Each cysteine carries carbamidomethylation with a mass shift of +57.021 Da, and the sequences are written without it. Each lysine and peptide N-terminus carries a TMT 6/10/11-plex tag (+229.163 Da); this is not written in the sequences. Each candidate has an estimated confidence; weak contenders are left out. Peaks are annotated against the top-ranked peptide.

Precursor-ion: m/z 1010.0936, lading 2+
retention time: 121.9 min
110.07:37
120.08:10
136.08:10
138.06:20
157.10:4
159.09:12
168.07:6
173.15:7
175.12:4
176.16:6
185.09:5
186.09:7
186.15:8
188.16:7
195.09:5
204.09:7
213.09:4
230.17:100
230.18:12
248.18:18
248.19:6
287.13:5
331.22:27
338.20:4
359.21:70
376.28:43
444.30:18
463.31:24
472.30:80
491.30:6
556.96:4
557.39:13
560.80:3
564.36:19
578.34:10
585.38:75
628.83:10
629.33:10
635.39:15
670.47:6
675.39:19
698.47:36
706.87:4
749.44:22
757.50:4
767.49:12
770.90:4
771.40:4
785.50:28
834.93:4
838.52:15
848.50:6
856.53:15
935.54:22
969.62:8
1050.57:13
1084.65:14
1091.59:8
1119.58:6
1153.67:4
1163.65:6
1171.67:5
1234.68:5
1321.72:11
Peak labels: 186.09 NA internal, 230.17 whole tag, 287.13 NAT internal, 331.22 a1, 359.21 b1, 376.28 y1, 444.30 a2, 463.31 y2, 472.30 b2, 557.39 a3, 564.36 y3, 585.38 b3, 635.39 y4, 670.47 a4, 698.47 b4, 749.44 y5, 757.50 a5, 767.49 b5-H2O, 785.50 b5, 838.52 b6-H2O, 848.50 y6, 856.53 b6, 935.54 y7, 969.62 b7, 1050.57 y8, 1084.65 b8, 1153.67 b9-H2O, 1163.65 y9, 1171.67 b9, 1234.68 y10, 1321.72 y11
Sequence: ELLLSAIDSVNATSK (0.99)
Modified residues: only the fixed ones | Elemental formula: C83[13C]8H157N19[15N]2O29 | Calculated monoisotopic mass: 2018.1665 Da | Mass error: +3.0 ppm | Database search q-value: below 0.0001 | Protein match: 28S rRNA (cytosine(4447)-C(5))-methyltransferase (NOP2, P46087) | Protein positions: 493-507 | Precursor neutral mass: 2018.173 Da

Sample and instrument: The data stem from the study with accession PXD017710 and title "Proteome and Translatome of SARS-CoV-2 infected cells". Source species: Homo sapiens. Conditions of this sample: run type: fraction series; material: cells; fraction: 6. Protease for the digest: trypsin. Recorded with HCD fragmentation (instrument: Q Exactive HF).